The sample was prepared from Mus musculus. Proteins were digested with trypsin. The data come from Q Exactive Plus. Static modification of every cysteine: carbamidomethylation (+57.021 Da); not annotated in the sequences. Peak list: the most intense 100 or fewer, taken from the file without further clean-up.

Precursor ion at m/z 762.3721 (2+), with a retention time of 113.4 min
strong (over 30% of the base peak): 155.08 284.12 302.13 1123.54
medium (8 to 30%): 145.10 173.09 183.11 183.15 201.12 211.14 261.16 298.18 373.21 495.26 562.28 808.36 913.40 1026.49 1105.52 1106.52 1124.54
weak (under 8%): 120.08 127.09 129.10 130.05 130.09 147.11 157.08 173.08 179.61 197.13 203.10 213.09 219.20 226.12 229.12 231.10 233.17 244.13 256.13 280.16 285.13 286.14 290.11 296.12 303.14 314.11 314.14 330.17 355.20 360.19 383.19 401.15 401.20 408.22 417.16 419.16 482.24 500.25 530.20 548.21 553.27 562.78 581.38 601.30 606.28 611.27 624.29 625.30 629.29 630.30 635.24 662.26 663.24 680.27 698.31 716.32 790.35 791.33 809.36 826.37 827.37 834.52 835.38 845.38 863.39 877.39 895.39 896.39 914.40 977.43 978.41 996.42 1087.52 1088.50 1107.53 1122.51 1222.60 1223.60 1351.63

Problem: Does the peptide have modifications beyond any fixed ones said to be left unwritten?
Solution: Yes, it bears oxidation on W8.

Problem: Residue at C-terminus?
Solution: Residue: lysine (K).

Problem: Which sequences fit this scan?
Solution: ATEVPLSW[Oxidation]ESFNK, fairly high

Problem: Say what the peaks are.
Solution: 284.12 (b3-H2O), 1123.54 (y9), 155.08 (b2-H2O), 302.13 (b3), 913.40 (y7), 1124.54 (y9 M+1), 173.09 (b2), 808.36 (y6-H2O), 495.26 (y4), 1105.52 (y9-H2O), 183.15 (int(PL-CO)), 145.10 (a2), 373.21 (a4), 183.11 (int(LS-H2O)), 1106.52 (y9-H2O M+1), 298.18 (int(PLS)), 211.14 (int(PL)), 562.28 (y9++), 201.12 (int(LS)), 261.16 (y2), 1026.49 (y8), 624.29 (y5), 129.10 (y1-H2O), 629.29 (int(PLSW[Oxidation]E)), 500.25 (int(PLSW[Oxidation])), 231.10 (int(TE)), 401.20 (b4), 809.36 (y6-H2O M+1), 285.13 (b3-H2O M+1), 1222.60 (y10), 716.32 (int(PLSW[Oxidation]ES)), 229.12 (int(EV)), 330.17 (int(TEV)), 383.19 (b4-H2O), 914.40 (y7 M+1), 120.08 (Imm-F), 562.78 (y9++ M+1), 553.27 (y9-H2O++), 213.09 (int(TE-H2O)), 826.37 (y6), 290.11 (int(SW[Oxidation])), 419.16 (int(SW[Oxidation]E)), 401.15 (int(SW[Oxidation]E-H2O)), 895.39 (y7-H2O), 1107.53 (y9-H2O M+2), 244.13 (y2-NH3), 147.11 (y1), 280.16 (int(PLS-H2O)), 303.14 (b3 M+1), 827.37 (y6 M+1), 1223.60 (y10 M+1), 408.22 (y3), 625.30 (y5 M+1), 203.10 (int(TE-CO)), 197.13 (int(VP)), 630.30 (int(PLSW[Oxidation]E) M+1), 130.09 (y1-NH3), 896.39 (y7-H2O M+1), 606.28 (y5-H2O)

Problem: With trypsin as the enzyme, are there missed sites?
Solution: No, none.